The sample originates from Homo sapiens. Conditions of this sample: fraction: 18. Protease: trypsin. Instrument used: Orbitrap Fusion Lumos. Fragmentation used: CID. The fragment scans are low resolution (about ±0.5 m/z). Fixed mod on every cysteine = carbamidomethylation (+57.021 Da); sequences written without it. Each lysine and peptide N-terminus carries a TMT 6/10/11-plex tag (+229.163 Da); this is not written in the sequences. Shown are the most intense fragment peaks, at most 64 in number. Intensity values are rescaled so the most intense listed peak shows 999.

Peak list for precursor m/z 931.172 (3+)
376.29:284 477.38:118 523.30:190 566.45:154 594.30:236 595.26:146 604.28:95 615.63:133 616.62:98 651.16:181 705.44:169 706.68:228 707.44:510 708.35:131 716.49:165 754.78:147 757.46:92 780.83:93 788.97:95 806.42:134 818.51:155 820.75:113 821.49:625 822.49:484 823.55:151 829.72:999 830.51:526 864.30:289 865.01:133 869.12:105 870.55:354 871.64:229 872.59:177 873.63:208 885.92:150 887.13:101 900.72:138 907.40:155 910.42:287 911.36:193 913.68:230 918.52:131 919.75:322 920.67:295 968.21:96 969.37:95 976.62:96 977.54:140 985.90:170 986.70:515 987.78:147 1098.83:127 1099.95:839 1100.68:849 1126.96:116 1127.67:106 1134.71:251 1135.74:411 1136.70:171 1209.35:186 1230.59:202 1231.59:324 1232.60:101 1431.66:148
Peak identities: 376.29 = y1 +K; 523.30 = y2 +M[Oxidation]; 594.30 = y3 +A; 707.44 = y4 +L; 821.49 = y5 +N; 1134.71 = y8 +SLI; 604.28 = b3 +QDM; 1230.59 = b9; 829.72 = b13++; 1099.95 = b18++; 708.35 = y4 M+1
Peptide matches:
  QDMPSEDVVSLQVSLINLAM[Oxidation]K, 0.90
Mods: oxidation on M20
Matched intensity: 29%
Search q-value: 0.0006
From protein: Vacuolar protein sorting-associated protein 35 (VPS35, Q96QK1)
Protein positions: 340-360
Neutral mass: 2790.494 Da